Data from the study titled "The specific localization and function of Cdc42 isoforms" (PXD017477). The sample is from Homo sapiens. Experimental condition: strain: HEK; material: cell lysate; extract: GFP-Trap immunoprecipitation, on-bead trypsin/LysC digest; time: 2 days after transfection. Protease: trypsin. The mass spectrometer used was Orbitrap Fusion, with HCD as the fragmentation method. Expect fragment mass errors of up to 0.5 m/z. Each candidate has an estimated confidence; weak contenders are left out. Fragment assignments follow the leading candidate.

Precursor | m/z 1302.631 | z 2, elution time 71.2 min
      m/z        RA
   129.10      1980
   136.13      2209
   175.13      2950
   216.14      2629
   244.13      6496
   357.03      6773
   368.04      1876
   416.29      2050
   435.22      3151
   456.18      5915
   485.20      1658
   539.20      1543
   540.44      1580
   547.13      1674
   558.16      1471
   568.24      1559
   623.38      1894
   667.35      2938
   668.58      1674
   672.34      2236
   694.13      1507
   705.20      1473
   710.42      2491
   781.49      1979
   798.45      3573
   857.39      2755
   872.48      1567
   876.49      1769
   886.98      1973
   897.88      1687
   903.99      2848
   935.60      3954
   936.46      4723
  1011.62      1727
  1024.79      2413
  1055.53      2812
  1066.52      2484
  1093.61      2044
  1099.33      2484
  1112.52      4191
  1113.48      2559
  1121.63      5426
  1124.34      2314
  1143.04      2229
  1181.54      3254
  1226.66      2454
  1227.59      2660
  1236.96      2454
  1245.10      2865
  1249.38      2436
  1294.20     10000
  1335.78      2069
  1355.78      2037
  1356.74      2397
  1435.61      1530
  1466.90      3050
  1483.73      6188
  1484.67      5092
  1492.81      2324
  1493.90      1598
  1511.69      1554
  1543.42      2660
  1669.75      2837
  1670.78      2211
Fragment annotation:
  175.13 y1
  435.22 y3
  623.38 y5
  710.42 y6
  857.39 y7
  1055.53 y9
  1112.52 y10
  1226.66 y11
  1355.78 y12
  1483.73 y13
  1669.75 y14
  903.99 y15++
  1024.79 y17++
  1181.54 y20++
  1245.10 y21++
  244.13 b2
  357.03 b3
  456.18 b4
  798.45 b7
  935.60 b8
  1121.63 b9
  1492.81 b12
  539.20 b5-H2O
  667.35 b6-H2O
  781.49 b7-NH3
  216.14 a2
  1093.61 a9
  136.13 imm Y
  1113.48 y10 isotope
  1484.67 y13 isotope
  1493.90 b12 isotope
  1670.78 y14 isotope
Peptide call: DQLVTQLHWQENGPTFSSTPYR
ID confidence: 0.99
Chemical formula: C116H170N32O37
Monoisotopic mass: 2603.2405 Da
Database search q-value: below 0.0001
Protein match: Guanine nucleotide-exchange factor SEC12 (PREB, Q9HCU5)
Measured neutral mass: 2603.247 Da
Order not shown by the fragments: Q6-L7, P14-T15, S18-T19, P20-Y21